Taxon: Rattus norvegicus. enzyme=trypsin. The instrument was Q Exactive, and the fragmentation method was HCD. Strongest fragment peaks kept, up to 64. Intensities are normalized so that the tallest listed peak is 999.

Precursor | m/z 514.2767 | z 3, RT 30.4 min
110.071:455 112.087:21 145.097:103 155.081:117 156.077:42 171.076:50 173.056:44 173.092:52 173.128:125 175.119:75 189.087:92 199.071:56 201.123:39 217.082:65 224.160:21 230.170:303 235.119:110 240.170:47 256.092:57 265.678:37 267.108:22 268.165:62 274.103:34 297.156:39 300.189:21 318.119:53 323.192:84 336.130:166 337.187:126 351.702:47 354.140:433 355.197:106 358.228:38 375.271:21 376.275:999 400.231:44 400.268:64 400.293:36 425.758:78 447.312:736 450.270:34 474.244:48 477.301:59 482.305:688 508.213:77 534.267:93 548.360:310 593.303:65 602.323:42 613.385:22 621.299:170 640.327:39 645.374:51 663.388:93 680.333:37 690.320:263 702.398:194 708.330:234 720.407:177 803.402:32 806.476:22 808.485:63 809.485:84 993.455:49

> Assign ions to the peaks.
[(110.071, "imm. H"), (145.097, "TA-CO internal"), (155.081, "PG internal"), (173.056, "GD internal"), (173.092, "TA internal"), (173.128, "LS-CO internal"), (189.087, "a2+"), (199.071, "b2-H2O+"), (201.123, "LS internal"), (217.082, "b2+"), (224.160, "y2++"), (230.170, "intact tag"), (235.119, "HP internal"), (256.092, "GDT-H2O internal"), (265.678, "y3-H2O++"), (267.108, "EH internal"), (268.165, "PGL internal"), (274.103, "GDT internal"), (323.192, "y4-H2O++"), (336.130, "b3-H2O+"), (351.702, "y5-H2O++"), (354.140, "b3+"), (355.197, "PGLS internal"), (376.275, "y1+"), (447.312, "y2+"), (508.213, "b5+"), (548.360, "y3+"), (593.303, "a6+"), (621.299, "b6+"), (645.374, "y4-H2O+"), (663.388, "y4+"), (680.333, "a7+"), (690.320, "b7-H2O+"), (702.398, "y5-H2O+"), (708.330, "b7+"), (720.407, "y5+"), (803.402, "b8-H2O+"), (993.455, "b10+")]

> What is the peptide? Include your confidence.
SEHPGLSIGDTAK[+229.1629] - confident, 99%

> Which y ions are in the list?
y1, y2, y3, y4 and y5.

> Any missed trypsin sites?
None.

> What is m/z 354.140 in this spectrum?
The m/z 354.140 peak is b3+, meaning the first 3 residues (SEH), charge 1+.